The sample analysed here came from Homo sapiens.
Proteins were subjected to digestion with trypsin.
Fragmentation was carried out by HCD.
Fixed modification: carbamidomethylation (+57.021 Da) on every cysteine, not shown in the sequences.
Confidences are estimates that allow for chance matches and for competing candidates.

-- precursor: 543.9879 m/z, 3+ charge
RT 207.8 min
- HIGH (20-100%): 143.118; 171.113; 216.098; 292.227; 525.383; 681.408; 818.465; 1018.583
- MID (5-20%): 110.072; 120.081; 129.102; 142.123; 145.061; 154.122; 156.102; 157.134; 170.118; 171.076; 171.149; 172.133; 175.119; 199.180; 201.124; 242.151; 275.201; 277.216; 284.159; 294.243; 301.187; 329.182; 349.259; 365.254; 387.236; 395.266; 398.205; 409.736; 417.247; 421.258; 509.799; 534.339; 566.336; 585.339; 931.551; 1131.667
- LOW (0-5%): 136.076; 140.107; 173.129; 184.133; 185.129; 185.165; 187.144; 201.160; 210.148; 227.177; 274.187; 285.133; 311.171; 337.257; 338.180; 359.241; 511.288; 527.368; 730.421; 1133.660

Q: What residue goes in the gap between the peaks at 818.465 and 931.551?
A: The interval measures 113.086 and matches leucine or isoleucine (L/I), residue mass 113.084.

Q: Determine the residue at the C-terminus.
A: The residue is arginine (R).

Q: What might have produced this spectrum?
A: AVSGALLSLHFLFVR [99%]

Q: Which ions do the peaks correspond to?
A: 110.072 immonium H, 120.081 immonium F, 143.118 a(2), 145.061 SG internal, 157.134 AL-CO internal, 171.113 b(2), 173.129 LS-CO internal, 175.119 y(1), 185.129 AL internal, 199.180 LL-CO internal, 201.124 LS internal, 216.098 SGA internal, 227.177 LL internal, 242.151 GAL internal, 274.187 y(2), 285.133 HF internal, 329.182 SGAL internal, 338.180 SLH internal, 409.736 y(6)++, 421.258 y(3), 509.799 y(8)++, 534.339 y(4), 566.336 y(9)++, 681.408 y(5), 730.421 y(13)++, 818.465 y(6), 931.551 y(7), 1018.583 y(8), 1131.667 y(9)

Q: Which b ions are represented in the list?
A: b2.

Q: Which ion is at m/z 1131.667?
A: m/z 1131.667 corresponds to y(9), i.e. the last 9 residues (LSLHFLFVR), charge 1+.

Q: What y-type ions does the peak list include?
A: y1, y2, y3, y4, y5, y6, y7, y8, y9 and y13.